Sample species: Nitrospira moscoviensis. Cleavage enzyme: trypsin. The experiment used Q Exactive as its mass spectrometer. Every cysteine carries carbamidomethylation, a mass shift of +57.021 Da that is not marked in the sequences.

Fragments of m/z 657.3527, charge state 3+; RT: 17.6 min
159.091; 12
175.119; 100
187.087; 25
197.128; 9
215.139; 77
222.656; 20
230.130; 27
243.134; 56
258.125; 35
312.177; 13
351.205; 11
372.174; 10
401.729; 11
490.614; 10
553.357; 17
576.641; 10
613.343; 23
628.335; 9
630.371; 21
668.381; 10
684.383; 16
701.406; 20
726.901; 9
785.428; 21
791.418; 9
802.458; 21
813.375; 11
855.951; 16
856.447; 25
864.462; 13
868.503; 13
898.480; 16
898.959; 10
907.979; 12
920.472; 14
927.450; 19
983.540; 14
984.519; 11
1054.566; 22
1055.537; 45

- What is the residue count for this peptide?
  Number of residues: 17.

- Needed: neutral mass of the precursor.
  Result 1969.036 Da; calc: (m/z − 1.00728) × 3.

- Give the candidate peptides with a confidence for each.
  LEEEARQAQITAGELRR
Certainty: 99%

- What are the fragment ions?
  175.119  y1
215.139  a2
243.134  b2
856.447  y15-NH3^2 isotope
613.343  y5-NH3
785.428  y7-NH3
802.458  y7
630.371  y5
222.656  y3^2
701.406  y6
927.450  b8
684.383  y6-NH3
855.951  y15-NH3^2
898.480  b16^2
920.472  y16-NH3^2
864.462  y15^2
351.205  y6^2
401.729  y7^2
576.641  y15^3
372.174  b3
791.418  y14-NH3^2
726.901  y13-NH3^2